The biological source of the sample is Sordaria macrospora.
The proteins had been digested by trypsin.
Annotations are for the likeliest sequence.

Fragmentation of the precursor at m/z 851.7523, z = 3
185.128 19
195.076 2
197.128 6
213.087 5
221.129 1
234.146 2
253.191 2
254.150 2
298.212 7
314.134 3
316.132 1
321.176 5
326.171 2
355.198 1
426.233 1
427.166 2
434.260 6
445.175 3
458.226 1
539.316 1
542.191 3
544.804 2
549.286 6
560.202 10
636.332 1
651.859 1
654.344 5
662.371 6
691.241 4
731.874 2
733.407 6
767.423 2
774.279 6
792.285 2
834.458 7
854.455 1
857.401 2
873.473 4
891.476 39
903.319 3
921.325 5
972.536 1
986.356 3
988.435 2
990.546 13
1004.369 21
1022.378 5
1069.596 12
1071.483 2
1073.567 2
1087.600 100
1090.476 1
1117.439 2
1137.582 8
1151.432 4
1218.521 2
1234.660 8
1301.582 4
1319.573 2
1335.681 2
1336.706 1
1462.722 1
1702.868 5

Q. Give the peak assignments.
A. {"y11": 1087.60, "y9": 891.48, "b2": 185.13, "y10": 990.55, "y11-H2O": 1069.60, "int(PMSED)": 560.20, "y12": 1234.66, "b3": 298.21, "y8": 834.46, "y5": 549.29, "y4": 434.26, "y6": 662.37, "y7": 733.41, "int(PV)": 197.13, "y3": 321.18, "int(PMSEDM)": 691.24, "b12-H2O": 1301.58, "y9-H2O": 873.47, "int(PMSE)": 445.18, "b12": 1319.57, "int(PVG)": 254.15, "b9": 988.44, "y2": 234.15, "b8": 857.40, "b10-H2O": 1071.48, "int(PVGTA)": 426.23, "int(PVGT)": 355.20, "y10-H2O": 972.54, "int(PVGTAL)": 539.32, "int(PMS)": 316.13}

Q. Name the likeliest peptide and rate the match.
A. ALLPMSEDMTETFPVGTALDLSSK
Probability correct: 0.99